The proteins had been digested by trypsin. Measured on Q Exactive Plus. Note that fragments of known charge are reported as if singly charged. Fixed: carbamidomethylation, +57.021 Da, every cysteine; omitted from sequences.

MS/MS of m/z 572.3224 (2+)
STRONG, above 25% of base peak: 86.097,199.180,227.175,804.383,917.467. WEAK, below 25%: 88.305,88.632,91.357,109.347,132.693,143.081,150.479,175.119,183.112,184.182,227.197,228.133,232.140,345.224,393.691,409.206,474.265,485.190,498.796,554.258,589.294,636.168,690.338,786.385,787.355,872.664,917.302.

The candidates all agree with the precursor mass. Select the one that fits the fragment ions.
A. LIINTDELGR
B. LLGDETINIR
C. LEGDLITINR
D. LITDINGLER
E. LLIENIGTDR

Option A: LIINTDELGR.

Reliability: very high
Peak assignments: 175.119 y1, 232.140 y2, 345.224 y3, 474.265 y4, 589.294 y5, 690.338 y6, 804.383 y7, 917.467 y8, 227.175 b2, 787.355 y7-NH3, 393.691 y7-H2O^2, 199.180 a2, 228.133 internal-IN, 86.097 imm. L/I